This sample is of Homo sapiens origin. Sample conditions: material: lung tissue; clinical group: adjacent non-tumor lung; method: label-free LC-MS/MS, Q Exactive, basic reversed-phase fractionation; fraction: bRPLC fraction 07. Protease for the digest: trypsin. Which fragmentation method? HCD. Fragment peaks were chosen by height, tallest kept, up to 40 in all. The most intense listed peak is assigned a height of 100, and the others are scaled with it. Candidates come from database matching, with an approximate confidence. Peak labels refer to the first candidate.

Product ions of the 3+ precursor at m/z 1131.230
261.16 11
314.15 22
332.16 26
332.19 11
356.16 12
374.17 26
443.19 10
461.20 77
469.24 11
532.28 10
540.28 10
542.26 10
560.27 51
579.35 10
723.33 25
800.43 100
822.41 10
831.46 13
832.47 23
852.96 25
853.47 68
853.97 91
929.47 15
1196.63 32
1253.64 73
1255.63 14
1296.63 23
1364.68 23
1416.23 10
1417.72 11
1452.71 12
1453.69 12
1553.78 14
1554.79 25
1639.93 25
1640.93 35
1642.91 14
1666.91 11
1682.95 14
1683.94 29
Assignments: y2 (261.16); b3-H2O (314.15); b3 (332.16); y3 (332.19); int(PSGN) (356.16); int(PFE) (374.17); b4-H2O (443.19); b4 (461.20); int(PSGNI) (469.24); a5 (532.28); int(PSGNIA) (540.28); b5-H2O (542.26); b5 (560.27); b6 (723.33); y8 (800.43); b7 (822.41); y9 (929.47); y12 (1196.63); y13 (1253.64); y14-NH3 (1364.68); y28(2+) (1416.23); y16 (1553.78); y16 13C (1554.79)
Sequence: SPFEVYVDKSQGDASKVTAQGPGLEPSGNIANK isolated at M+1, probability 0.50; or SPFEVYVDKSQ(deam)GDASKVTAQGPGLEPSGNIANK, probability 0.25; or SPFEVYVDKSQGDASKVTAQ(deam)GPGLEPSGNIANK, probability 0.15